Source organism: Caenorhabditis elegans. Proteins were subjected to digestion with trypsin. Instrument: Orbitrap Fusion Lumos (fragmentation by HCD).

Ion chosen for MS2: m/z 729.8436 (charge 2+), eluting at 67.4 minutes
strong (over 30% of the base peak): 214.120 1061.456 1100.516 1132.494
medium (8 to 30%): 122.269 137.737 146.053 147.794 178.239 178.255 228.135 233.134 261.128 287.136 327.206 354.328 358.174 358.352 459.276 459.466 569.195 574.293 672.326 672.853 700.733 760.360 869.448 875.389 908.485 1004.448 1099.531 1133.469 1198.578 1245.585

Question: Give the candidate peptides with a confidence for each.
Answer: VNIAGEDADDAGGVR (near certain)

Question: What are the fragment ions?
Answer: 1061.46 = y11+ | 1132.49 = y12+ | 214.12 = b2+ | 760.36 = y8+ | 327.21 = b3+ | 574.29 = y6+ | 875.39 = y9+ | 1004.45 = y10+ | 1245.59 = y13+ | 459.28 = y5+ | 228.14 = internal NI

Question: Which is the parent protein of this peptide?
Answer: HECT domain-containing protein (herc-1, Q9BL11), residues 698 to 712.

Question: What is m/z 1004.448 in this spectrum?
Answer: mz=1004.448; ion=y10+; description=the last 10 residues (EDADDAGGVR), charge 1+

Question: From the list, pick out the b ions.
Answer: b2 and b3.